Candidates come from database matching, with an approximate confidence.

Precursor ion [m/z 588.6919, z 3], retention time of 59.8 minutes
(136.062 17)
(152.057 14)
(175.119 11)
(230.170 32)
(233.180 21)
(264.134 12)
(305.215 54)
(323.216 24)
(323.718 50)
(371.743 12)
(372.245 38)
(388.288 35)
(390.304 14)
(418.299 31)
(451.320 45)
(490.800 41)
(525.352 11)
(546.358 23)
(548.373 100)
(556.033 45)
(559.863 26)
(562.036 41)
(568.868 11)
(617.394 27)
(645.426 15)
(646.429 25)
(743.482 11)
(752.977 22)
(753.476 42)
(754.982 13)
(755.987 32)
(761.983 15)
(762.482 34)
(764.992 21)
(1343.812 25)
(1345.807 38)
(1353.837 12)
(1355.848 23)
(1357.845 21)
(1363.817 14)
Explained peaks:
- y1 +K(tmtpro), 451.320
- y2 +P, 548.373
- b1 +(tmtpro)-L, 418.299
- b2 +Q, 546.358
- b3 +A, 617.394
- b4++ +K(tmtpro), 525.352
- b5-H3PO4++, 559.863
- a1, 390.304
- prec-H3PO4+++, 556.033
- cleaved tag, 305.215
Call: (tmtpro)-LQAK(tmtpro)S(ph)PK(tmtpro)
Posterior probability: 99%
Close rivals: none close
Formula: C58[13C]21H138N13[15N]6O22P | Precursor mass error: +0.6 ppm | Bonds covered: 6 of 6 | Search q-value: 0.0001 | Protein match: Ankycorbin (RAI14, Q9P0K7) | Protein's organism: Homo sapiens | Neutral mass: 1763.054 Da | Residues whose order the peaks leave open: none

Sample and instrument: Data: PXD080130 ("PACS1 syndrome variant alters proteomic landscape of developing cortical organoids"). Species: Homo sapiens. Sample details: material: cortical organoids. Digestion protease: trypsin. MS/MS on Orbitrap Fusion Lumos, fragmentation by HCD.